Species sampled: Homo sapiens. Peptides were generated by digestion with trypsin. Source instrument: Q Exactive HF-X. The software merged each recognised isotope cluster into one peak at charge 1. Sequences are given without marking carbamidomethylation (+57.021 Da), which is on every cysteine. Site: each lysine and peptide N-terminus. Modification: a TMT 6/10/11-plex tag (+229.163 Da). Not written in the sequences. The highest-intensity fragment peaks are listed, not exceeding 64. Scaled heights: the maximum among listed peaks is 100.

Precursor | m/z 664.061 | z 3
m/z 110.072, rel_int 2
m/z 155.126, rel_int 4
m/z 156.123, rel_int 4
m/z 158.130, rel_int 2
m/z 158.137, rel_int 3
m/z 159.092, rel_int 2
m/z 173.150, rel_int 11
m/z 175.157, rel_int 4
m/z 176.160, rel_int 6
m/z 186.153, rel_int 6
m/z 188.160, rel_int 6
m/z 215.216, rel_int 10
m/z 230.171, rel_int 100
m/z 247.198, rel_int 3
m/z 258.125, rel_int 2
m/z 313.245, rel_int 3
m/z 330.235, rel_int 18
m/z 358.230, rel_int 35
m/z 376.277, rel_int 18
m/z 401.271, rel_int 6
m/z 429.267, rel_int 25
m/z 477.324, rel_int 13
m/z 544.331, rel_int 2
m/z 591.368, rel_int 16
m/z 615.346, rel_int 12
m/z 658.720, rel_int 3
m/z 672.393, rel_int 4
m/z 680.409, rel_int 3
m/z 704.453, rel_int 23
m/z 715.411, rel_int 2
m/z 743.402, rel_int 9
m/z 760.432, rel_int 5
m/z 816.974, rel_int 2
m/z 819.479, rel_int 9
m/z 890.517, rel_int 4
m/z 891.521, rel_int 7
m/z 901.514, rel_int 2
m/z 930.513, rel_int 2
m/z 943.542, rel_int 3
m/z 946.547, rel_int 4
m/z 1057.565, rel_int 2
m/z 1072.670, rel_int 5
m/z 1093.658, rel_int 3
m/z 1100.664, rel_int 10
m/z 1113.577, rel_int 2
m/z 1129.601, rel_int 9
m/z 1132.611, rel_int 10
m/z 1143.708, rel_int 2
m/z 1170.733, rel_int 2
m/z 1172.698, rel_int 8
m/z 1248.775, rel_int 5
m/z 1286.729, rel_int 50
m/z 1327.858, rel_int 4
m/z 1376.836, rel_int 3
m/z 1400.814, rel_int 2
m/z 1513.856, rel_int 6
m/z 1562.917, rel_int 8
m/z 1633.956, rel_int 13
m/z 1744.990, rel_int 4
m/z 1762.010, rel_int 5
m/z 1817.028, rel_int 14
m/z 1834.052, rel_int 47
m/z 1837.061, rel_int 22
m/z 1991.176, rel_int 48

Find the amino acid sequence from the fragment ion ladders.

Precursor at m/z 664.061 and 3+, hence neutral mass 1989.161 Da.

Stepping through the y ions from the C-terminus, beginning from water plus a proton (19.018):
y1 376.277: +357.259 = K(+229.16)
y2 477.324: +101.047 = T
y3 591.368: +114.044 = N
y4 704.453: +113.085 = L/I
y5 819.479: +115.026 = D
y6 890.517: +71.038 = A
Remaining mass between the last y ion and MH+: 1099.65 = a gap of unknown composition

b ions read from the N-terminal end; the starting point is a proton (1.007):
b1 358.230: +357.223 = Q with the terminal +229.16
b2 429.267: +71.037 = A
b3 615.346: +186.079 = W
b4 743.402: +128.056 = Q
b5 1100.664: +357.262 = K(+229.16)
b(n) 1286.729: +186.065 = a mass that would fit W, or A + D, or E + G
b(n) 1513.856: +227.127 = a mass that would fit A + R, or L/I + N, or Q + V
Gap between the last b ion and the whole peptide (MH+, less water): 458.30 = a mass that would fit K(+229.16) + T

With a calculated mass of 1989.162 Da, QAWQKADINTK is the matched peptide. The steps do not tell L from I, so the letters chosen there are not shown by the ladders.

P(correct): 0.99
Annotated peaks: Imm-W = 159.092; whole tag = 230.171; a1 = 330.235; b1 = 358.230; y1 = 376.277; a2 = 401.271; b2 = 429.267; y2 = 477.324; internal-KAD = 544.331; y3 = 591.368; b3 = 615.346; internal-QKAD = 672.393; y4 = 704.453; a4 = 715.411; b4 = 743.402; y10 2+ = 816.974; y5 = 819.479; y6 = 890.517; a5 = 1072.670; b5 = 1100.664; b7 = 1286.729; b9 = 1513.856